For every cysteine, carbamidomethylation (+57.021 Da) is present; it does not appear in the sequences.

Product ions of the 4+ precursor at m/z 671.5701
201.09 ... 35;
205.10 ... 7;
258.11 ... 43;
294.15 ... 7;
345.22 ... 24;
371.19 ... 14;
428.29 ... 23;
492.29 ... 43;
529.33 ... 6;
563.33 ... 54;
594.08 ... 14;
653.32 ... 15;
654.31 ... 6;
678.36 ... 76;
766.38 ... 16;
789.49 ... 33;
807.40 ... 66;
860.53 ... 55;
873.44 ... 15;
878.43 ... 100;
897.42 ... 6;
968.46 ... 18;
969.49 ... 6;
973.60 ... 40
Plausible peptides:
- GHVPFLDMAYQGFGDGIAEDAFAVR - fairly confident
Elemental formula: C122H175N31O36S
Precursor mass error: -0.9 ppm
Matched intensity: 64%
Cleavages seen: 10 of 24
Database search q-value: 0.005
Fragment matches: 201.09 -> int(AE); 205.10 -> int(GF); 294.15 -> b3; 345.22 -> y3; 371.19 -> int(GIAE); 492.29 -> y4; 563.33 -> y5; 678.36 -> y6; 766.38 -> b7; 807.40 -> y7; 878.43 -> y8; 897.42 -> b8; 968.46 -> b9

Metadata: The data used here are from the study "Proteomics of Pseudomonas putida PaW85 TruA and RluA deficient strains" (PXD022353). The material is from Pseudomonas putida KT2440. Experimental condition: strain: PaW85 (KT2440 isogenic); material: whole cells; genotype: truA deletion; medium: M9 glucose + casamino acids; time: mid-log phase. Cleaved with trypsin. Measurements were performed with LTQ Orbitrap XL as the instrument.